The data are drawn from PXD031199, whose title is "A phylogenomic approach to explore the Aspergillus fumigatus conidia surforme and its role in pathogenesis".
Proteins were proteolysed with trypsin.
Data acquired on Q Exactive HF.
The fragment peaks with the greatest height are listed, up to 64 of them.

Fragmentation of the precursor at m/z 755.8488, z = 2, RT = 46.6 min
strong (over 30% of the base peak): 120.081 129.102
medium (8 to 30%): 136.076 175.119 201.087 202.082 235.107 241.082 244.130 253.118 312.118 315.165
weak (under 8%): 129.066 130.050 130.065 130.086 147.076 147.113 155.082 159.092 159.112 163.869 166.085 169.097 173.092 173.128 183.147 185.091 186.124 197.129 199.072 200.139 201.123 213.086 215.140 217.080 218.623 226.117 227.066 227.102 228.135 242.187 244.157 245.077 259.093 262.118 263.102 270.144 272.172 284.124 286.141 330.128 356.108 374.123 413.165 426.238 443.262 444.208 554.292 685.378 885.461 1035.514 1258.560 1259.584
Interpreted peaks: imm(F) (120.081), y2-H2O (235.107), y2 (253.118), int SNI (315.165), int EEA-H2O (312.118), b8 (885.461), b4 (443.262), b6 (685.378), int EEA (330.128), b2 (242.187), b11 (1258.560), b4-NH3 (426.238), int SNIE (444.208)
Peptide call: IKSNIEEAEEDFS, probability 0.90
PTMs: none
Precursor error: -0.3 ppm
Share of listed intensity explained: 37%
Bonds covered: 5 of 12
Observed mass: 1509.683 Da